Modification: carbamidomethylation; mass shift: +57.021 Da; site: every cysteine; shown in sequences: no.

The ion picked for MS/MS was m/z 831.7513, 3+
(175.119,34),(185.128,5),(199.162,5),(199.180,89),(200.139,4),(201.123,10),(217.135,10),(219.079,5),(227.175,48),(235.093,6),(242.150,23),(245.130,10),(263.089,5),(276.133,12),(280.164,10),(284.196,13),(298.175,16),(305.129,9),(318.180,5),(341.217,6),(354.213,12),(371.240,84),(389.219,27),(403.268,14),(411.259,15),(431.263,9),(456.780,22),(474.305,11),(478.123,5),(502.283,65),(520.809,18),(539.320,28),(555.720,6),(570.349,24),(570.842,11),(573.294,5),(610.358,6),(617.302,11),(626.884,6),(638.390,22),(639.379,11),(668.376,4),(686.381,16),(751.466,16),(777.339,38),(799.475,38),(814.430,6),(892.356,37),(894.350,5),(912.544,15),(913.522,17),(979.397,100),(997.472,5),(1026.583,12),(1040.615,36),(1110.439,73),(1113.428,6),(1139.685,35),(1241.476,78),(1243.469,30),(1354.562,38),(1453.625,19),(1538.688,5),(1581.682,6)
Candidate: IIGFAPSLLQVIMMSDCDMPVR (near certain, 99%)
Mods: only the fixed ones
Theoretical neutral mass: 2492.2300 Da
Explained intensity: 83%
Bond coverage: 17 of 21
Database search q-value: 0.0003
Precursor neutral mass: 2492.232 Da
Stretches of unproven order: A5-S7, P20-V21
Fragment matches: 175.12 [y1], 199.18 [a2], 201.12 [int. SL], 217.14 [int. IM-28], 219.08 [int. MS], 227.18 [b2], 235.09 [int. MM-28], 242.15 [int. LQ], 245.13 [int. IM], 263.09 [int. MM], 276.13 [int. GFA], 280.16 [int. PSL-18], 284.20 [b3], 298.18 [int. PSL], 318.18 [int. IGF], 341.22 [int. LQV], 354.21 [y3-17], 371.24 [y3], 389.22 [int. IGFA], 403.27 [a4], 411.26 [int. PSLL], 431.26 [b4], 478.12 [int. SDCD], 502.28 [y4], 539.32 [int. PSLLQ], 555.72 [y9^2+], 617.30 [y5], 638.39 [int. PSLLQV], 668.38 [b7-18], 686.38 [b7], 777.34 [y6], 799.48 [b8], 892.36 [y7], 912.54 [b9], 979.40 [y8], 1040.62 [b10], 1110.44 [y9], 1139.69 [b11], 1241.48 [y10], 1354.56 [y11], 1453.63 [y12], 1581.68 [y13]

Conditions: This sample is of Psylliodes chrysocephalus origin. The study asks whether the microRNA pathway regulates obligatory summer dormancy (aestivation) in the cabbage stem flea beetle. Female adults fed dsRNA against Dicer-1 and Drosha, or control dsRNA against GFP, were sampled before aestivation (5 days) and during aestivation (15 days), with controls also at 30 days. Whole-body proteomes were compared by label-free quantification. enzyme=trypsin. The measurements used Q Exactive as the mass spectrometer and HCD for fragmentation.